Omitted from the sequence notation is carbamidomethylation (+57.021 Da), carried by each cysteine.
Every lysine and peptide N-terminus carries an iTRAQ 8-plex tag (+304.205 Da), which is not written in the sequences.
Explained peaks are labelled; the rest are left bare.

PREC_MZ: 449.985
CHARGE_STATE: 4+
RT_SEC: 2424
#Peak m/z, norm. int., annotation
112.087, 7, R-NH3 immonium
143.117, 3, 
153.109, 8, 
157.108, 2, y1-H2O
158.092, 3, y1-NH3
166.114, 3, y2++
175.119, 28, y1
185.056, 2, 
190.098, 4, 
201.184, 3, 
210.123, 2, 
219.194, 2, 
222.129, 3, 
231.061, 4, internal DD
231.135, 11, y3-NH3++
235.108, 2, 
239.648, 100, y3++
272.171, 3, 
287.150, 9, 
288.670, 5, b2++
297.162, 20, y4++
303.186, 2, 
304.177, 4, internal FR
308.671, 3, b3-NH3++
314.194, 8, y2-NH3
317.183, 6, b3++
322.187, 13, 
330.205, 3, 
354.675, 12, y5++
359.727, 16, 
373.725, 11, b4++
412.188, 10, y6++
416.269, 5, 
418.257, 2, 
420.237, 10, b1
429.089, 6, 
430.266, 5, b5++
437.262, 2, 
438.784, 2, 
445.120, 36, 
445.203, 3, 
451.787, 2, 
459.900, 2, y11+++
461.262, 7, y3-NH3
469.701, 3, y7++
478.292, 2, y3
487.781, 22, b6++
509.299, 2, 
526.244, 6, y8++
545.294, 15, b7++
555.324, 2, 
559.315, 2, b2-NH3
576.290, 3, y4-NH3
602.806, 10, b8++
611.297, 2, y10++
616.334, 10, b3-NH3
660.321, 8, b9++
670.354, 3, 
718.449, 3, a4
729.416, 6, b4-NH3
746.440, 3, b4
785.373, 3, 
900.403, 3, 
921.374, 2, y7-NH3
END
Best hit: DRGIIDDDDFRR
Estimated probability: 0.99
PTMs: only the fixed ones; Chemical formula: C68[13C]7H121N24[15N]O26; Theoretical neutral mass: 1795.9120 Da; Share of listed intensity explained: 71%; Source protein: RNA uridylyltransferase (Tut7, A0A8I6GE00); Location: 15-26; Measured neutral mass: 1795.911 Da

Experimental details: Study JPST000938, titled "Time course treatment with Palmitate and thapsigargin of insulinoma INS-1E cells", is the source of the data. Organism(s): Rattus rattus. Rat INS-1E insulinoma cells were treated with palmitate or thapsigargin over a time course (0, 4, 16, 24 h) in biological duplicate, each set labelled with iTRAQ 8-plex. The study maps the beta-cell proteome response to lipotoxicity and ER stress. Experimental condition: material: INS-1E insulinoma cells; strain: INS-1E. Digestion enzyme: trypsin. Data were collected with HCD fragmentation on LTQ Orbitrap Velos.